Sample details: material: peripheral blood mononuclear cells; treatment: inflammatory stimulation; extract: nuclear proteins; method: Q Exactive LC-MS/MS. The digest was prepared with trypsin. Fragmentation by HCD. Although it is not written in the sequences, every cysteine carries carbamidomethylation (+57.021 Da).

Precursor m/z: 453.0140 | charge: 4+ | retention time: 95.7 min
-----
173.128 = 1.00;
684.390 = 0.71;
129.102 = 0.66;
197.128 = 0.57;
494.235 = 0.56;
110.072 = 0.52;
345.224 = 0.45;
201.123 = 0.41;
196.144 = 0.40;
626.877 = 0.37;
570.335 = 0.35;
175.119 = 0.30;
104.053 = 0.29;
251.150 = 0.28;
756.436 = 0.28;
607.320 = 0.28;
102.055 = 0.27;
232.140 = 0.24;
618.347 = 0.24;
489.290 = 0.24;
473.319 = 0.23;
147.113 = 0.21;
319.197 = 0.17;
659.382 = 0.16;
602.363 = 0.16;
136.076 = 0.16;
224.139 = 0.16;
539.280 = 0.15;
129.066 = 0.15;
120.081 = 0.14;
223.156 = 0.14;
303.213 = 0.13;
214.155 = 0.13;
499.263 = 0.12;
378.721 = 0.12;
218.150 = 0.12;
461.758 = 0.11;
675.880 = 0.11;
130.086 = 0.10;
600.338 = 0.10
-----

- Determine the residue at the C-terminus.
  Residue: arginine (R).

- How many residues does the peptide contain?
  The peptide is 16 residues long.

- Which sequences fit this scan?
  #1 QLSLDINRLPGEKLGR, confident

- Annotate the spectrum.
  175.12 is y1+, 232.14 is y2+, 345.22 is y3+, 473.32 is y4+, 602.36 is y5+, 659.38 is y6+, 756.44 is y7+, 378.72 is y7++, 570.34 is y10++, 626.88 is y11++, 684.39 is y12++, 675.88 is y12-NH3++, 224.14 is b2-H2O+, 539.28 is b5-H2O+, 461.76 is b8-H2O++, 214.16 is a2+, 499.26 is DINR internal, 102.06 is imm E